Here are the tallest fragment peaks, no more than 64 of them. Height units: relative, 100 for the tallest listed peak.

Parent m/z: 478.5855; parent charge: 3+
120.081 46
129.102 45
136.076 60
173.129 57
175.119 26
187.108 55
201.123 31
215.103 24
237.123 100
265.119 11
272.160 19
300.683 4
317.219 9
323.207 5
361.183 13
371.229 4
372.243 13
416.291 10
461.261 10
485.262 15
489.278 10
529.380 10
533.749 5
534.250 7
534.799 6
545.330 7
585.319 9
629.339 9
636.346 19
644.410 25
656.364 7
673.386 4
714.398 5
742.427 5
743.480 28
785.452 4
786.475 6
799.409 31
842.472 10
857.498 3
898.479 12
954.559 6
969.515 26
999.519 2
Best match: TYTVAVYFKGER (confidence 0.99)
Modifications: none
Matched intensity: 61%
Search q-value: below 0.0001
Stretches of unproven order: T1-Y2, G10-E11
Ions assigned: Imm-F = 120.08; Imm-Y = 136.08; int. TV-CO = 173.13; y1+ = 175.12; int. TV = 201.12; a2+ = 237.12; b2+ = 265.12; int. TVA = 272.16; y3+ = 361.18; int. TVAV = 371.23; y8++ = 485.26; y4+ = 489.28; y9++ = 534.80; y10++ = 585.32; y5+ = 636.35; y6+ = 799.41; y7+ = 898.48; y8+ = 969.52

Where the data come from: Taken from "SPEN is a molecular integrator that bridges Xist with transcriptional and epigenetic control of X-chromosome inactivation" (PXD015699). Species sampled: Mus musculus. Sample details: material: nuclear extract; extract: GFP-trap immunoprecipitate. The proteins were cleaved with trypsin. Spectra from Q Exactive HF-X, fragmentation method HCD.